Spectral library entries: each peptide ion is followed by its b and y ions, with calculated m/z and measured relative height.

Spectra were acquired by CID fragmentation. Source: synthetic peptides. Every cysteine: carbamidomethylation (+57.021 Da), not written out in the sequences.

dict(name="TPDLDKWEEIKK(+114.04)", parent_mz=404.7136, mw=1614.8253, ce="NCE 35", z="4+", msms=[
    (505.600, 100, "y11+++"),
    (557.756, 22, "b9++"),
    (473.753, 16, "y6++"),
    (251.671, 13, "y3++"),
    (389.251, 10, "y2+"),
    (651.856, 9, "y9++"),
    (434.907, 8, "y9+++"),
    (199.108, 6, "b2+"),
    (542.246, 6, "b5+"),
    (314.135, 5, "b3+"),
    (316.192, 5, "y4++"),
    (493.235, 5, "b8++"),
    (358.870, 4, "y7+++"),
    (595.314, 4, "y8++"),
    (261.156, 3, "y1+"),
    (428.714, 3, "b7++"),
    (130.422, 2, "y2+++"),
    (211.131, 2, "y4+++"),
    (670.341, 2, "b6+"),
    (678.346, 2, "b11++"),
    (709.370, 2, "y10++"),
    (335.674, 1, "b6++"),
    (427.219, 1, "b4+"),
    (452.566, 1, "b11+++"),
    (537.801, 1, "y7++"),
    (631.377, 1, "y4+")
])

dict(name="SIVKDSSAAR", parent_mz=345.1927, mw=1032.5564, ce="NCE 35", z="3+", msms=[
    (417.227, 100, "y8++"),
    (201.123, 11, "b2+"),
    (317.193, 3, "y3+"),
    (367.693, 3, "y7++"),
    (175.119, 2, "y1+"),
    (202.616, 2, "y4++"),
    (246.156, 2, "y2+"),
    (315.676, 1, "b6++"),
    (473.769, 1, "y9++"),
    (606.284, 1, "y6+")
])

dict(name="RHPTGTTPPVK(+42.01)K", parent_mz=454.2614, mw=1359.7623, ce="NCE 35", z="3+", msms=[
    (610.392, 100, "y5+"),
    (305.700, 78, "y5++"),
    (376.196, 55, "b7++"),
    (751.385, 26, "b7+"),
    (513.340, 19, "y4+"),
    (534.308, 15, "y10++"),
    (294.167, 12, "b2+"),
    (356.224, 11, "y6++"),
    (325.672, 8, "b6++"),
    (416.287, 7, "y3+"),
    (650.337, 7, "b6+"),
    (607.836, 6, "b11++"),
    (711.440, 5, "y6+"),
    (246.638, 3, "b4++"),
    (406.747, 3, "y7++"),
    (549.289, 3, "b5+"),
    (869.509, 3, "y8+"),
    (275.148, 2, "b5++"),
    (317.218, 2, "y2+"),
    (424.722, 2, "b8++"),
    (492.268, 2, "b4+"),
    (147.113, 1, "y1+"),
    (257.173, 1, "y4++"),
    (522.783, 1, "b10++")
])

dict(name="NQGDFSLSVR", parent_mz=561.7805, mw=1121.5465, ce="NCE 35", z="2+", msms=[
    (880.452, 100, "y8+"),
    (243.109, 27, "b2+"),
    (361.219, 25, "y3+"),
    (708.404, 22, "y6+"),
    (504.759, 15, "y9++"),
    (474.303, 12, "y4+"),
    (823.431, 12, "y7+"),
    (415.157, 11, "b4+"),
    (175.119, 4, "y1+"),
    (274.187, 4, "y2+"),
    (300.130, 4, "b3+"),
    (762.342, 4, "b7+"),
    (649.258, 3, "b6+"),
    (948.442, 1, "b9+")
])

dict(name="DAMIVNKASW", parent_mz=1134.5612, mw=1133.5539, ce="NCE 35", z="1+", msms=[
    (843.439, 100, "b8+"),
    (930.471, 57, "b9+"),
    (605.304, 22, "y5+"),
    (431.196, 16, "b4+"),
    (1019.534, 15, "y9+"),
    (704.373, 14, "y6+"),
    (530.264, 13, "b5+"),
    (491.261, 11, "y4+"),
    (644.307, 8, "b6+"),
    (772.402, 8, "b7+"),
    (948.497, 8, "y8+"),
    (817.457, 6, "y7+"),
    (318.112, 1, "b3+")
])

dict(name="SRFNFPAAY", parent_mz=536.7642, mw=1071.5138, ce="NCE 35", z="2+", msms=[
    (446.227, 100, "b8++"),
    (891.447, 65, "b8+"),
    (652.320, 58, "b5+"),
    (421.208, 54, "y4+"),
    (820.410, 25, "b7+"),
    (182.081, 23, "y1+"),
    (253.118, 12, "y2+"),
    (505.252, 6, "b4+"),
    (568.277, 4, "y5+"),
    (375.190, 2, "b6++"),
    (410.709, 2, "b7++"),
    (829.388, 2, "y7+"),
    (749.373, 1, "b6+")
])

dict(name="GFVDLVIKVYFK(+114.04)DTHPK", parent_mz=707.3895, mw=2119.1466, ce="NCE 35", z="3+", msms=[
    (745.412, 100, "y11++"),
    (909.001, 93, "y14++"),
    (688.870, 67, "y10++"),
    (794.946, 64, "y12++"),
    (851.488, 52, "y13++"),
    (958.536, 44, "y15++"),
    (939.001, 31, "b15++"),
    (532.277, 26, "b5+"),
    (624.822, 26, "y9++"),
    (872.524, 24, "b8+"),
    (986.505, 24, "y7+"),
    (575.288, 21, "y8++"),
    (631.345, 19, "b6+"),
    (381.224, 18, "y3+"),
    (419.193, 18, "b4+"),
    (482.272, 17, "y4+"),
    (493.756, 17, "y7++"),
    (839.437, 15, "y6+"),
    (567.832, 14, "b10++"),
    (244.166, 13, "y2+"),
    (597.299, 13, "y5+"),
    (971.592, 13, "b9+"),
    (641.366, 11, "b11++"),
    (987.528, 11, "b16++"),
    (819.948, 9, "b13++"),
    (1134.656, 9, "b10+"),
    (304.166, 7, "b3+"),
    (744.429, 7, "b7+"),
    (420.222, 6, "y6++"),
    (486.300, 6, "b9++"),
    (762.435, 6, "b12++"),
    (1149.569, 6, "y8+"),
    (436.766, 4, "b8++"),
    (1248.637, 4, "y9+"),
    (205.097, 3, "b2+"),
    (241.640, 2, "y4++"),
    (870.472, 2, "b14++"),
    (1032.070, 2, "y16++"),
    (1281.724, 2, "b11+")
])

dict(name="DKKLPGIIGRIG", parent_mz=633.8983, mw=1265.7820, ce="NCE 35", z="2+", msms=[
    (782.488, 100, "y8+"),
    (576.385, 30, "y11++"),
    (485.308, 25, "b4+"),
    (895.572, 22, "y9+"),
    (512.337, 12, "y10++"),
    (372.224, 6, "b3+"),
    (582.361, 6, "b5+"),
    (596.382, 6, "b11++"),
    (1023.667, 6, "y10+"),
    (515.330, 5, "y5+"),
    (244.129, 4, "b2+"),
    (391.748, 4, "y8++"),
    (402.246, 4, "y4+"),
    (539.840, 4, "b10++"),
    (685.436, 3, "y7+"),
    (448.290, 2, "y9++"),
    (752.466, 2, "b7+"),
    (865.551, 2, "b8+")
])